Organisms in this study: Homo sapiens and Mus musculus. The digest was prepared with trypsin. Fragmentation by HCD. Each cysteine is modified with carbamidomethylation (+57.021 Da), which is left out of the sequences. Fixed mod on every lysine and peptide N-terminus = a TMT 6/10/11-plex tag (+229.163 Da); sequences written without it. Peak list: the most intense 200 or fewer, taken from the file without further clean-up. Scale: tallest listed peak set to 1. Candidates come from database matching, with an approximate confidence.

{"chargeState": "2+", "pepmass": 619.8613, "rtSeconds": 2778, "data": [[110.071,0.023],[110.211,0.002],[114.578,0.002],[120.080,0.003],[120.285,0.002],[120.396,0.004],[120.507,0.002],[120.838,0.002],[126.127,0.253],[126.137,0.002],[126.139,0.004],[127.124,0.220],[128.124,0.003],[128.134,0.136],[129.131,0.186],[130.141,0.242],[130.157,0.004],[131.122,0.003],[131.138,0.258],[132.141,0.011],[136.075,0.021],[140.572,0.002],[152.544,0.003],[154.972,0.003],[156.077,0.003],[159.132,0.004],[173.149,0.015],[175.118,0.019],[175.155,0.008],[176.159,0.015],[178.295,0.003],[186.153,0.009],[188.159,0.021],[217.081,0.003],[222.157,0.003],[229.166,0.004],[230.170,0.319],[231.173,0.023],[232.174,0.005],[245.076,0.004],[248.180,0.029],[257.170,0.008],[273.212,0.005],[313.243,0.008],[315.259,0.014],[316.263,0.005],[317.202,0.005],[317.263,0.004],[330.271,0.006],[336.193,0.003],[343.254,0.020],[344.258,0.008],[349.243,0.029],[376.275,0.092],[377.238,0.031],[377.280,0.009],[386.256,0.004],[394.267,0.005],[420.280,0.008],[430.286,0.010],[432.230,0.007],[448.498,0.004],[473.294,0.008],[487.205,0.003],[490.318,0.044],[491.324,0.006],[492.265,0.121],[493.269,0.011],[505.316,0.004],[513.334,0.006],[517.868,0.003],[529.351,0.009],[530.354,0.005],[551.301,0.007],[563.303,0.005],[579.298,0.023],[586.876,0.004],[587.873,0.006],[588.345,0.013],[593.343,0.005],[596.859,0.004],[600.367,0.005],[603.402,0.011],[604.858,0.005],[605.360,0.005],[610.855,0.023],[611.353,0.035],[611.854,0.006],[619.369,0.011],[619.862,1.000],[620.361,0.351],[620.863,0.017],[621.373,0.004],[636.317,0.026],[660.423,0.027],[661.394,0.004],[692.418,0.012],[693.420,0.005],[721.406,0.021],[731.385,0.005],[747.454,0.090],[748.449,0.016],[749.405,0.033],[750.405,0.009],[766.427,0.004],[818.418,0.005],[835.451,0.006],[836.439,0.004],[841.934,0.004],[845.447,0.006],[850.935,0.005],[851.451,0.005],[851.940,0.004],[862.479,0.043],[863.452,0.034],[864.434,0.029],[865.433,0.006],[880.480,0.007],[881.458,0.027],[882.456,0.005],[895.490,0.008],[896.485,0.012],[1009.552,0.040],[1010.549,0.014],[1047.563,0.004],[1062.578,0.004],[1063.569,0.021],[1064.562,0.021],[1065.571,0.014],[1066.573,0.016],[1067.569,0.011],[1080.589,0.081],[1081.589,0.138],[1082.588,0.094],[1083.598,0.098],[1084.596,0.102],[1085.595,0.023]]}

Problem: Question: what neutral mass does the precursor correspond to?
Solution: 1237.708 Da. Working: subtract the proton mass 1.00728 from the m/z, then multiply by 2.

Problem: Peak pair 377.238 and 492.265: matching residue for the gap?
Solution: It works out to 115.027, which fits aspartate (D) (residue mass 115.027).

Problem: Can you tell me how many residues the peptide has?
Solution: Residues: 7.

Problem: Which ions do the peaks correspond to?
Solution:
imm F 120.080
tag reporter 126.127
tag reporter 126.137
tag reporter 127.124
tag reporter 128.124
tag reporter 128.134
tag reporter 129.131
tag reporter 130.141
tag reporter 131.138
tag reporter isotope 132.141
tag ion 230.170
tag ion isotope 231.173
tag ion 2nd isotope 232.174
a1+ 349.243
y1+ 376.275
b1+ 377.238
y1+ isotope 377.280
y2-NH3+ 473.294
y2+ 490.318
y2+ isotope 491.324
b2+ 492.265
b2+ isotope 493.269
a3+ 551.301
b3+ 579.298
y3+ 603.402
p-H2O++ 610.855
p-NH3++ 611.353
p-NH3++ isotope 611.854
p++ 619.862
p++ isotope 620.361
p++ 2nd isotope 620.863
b4+ 636.317
y4+ 660.423
a5+ 721.406
b5-H2O+ 731.385
y5+ 747.454
b5+ 749.405
b5+ isotope 750.405
a6+ 835.451
y6+ 862.479
b6+ 863.452

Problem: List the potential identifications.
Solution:
1. FDSGLNK: 99%